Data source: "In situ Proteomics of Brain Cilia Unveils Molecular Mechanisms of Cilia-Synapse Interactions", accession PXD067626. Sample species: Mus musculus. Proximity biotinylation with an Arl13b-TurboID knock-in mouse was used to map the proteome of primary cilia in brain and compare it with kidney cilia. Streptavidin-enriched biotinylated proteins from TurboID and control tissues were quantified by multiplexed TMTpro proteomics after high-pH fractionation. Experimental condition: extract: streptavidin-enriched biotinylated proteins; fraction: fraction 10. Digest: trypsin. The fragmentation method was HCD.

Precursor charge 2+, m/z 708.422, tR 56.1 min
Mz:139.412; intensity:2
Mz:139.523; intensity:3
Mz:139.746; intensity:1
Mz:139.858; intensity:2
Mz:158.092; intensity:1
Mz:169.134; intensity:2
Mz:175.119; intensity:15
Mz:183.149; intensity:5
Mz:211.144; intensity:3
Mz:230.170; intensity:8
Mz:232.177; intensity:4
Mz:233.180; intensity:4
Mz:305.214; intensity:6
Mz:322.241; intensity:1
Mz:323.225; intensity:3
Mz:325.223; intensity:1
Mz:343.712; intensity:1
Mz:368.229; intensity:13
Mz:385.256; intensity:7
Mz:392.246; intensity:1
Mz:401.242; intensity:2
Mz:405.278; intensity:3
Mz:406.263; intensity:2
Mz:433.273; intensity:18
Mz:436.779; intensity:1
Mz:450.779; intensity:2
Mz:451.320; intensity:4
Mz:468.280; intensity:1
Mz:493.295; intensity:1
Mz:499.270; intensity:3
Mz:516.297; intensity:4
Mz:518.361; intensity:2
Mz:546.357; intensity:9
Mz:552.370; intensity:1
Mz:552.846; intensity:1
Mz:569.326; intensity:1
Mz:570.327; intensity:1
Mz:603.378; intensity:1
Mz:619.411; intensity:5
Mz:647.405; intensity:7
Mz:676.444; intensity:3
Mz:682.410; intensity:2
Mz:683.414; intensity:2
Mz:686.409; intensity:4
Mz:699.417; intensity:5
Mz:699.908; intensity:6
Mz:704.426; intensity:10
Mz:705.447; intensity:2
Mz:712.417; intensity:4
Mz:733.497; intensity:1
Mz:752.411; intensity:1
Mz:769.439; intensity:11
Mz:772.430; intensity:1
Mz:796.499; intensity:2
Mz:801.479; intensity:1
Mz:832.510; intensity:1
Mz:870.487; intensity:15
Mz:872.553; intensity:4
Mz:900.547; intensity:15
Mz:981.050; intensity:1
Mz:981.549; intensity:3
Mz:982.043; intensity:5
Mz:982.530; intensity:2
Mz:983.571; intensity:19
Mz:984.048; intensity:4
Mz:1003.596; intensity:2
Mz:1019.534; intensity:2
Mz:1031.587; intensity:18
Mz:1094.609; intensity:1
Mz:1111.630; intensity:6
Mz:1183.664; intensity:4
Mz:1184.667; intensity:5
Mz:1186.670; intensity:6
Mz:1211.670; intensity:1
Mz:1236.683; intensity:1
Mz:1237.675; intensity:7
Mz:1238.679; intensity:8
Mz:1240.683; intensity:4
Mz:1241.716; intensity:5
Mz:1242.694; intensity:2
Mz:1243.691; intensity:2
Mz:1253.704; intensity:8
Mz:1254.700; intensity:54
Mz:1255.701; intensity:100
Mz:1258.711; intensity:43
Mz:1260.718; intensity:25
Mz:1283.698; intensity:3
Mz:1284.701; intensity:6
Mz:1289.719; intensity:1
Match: (+304.21)-QLTGPVMPIR
Est. probability: 99%
Mods: a TMTpro tag on the N-terminus | Elemental formula: C57[13C]7H111N15[15N]2O16S | Calculated mass: 1414.8291 Da | Explained intensity: 36% | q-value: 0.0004 | Precursor neutral mass: 1414.829 Da | Peptide ends: one end was not made by the enzyme | Order taken from the database: P8-I9
Assigned peaks:
983.571	y9
1031.587	b7
433.273	b1
175.119	y1
900.547	b6
870.487	y8
368.229	y3-17
769.439	y7
704.426	b4
546.357	b2
385.256	y3
647.405	b3
699.908	p-17^2
305.214	cleaved tag
1241.716	b9
619.411	a3
699.417	p-18^2
686.409	b4-18
516.297	y4
712.417	y6
872.553	a6
499.270	y4-17
405.278	a1
1003.596	a7
518.361	a2
801.479	b5
158.092	y1-17
752.411	y7-17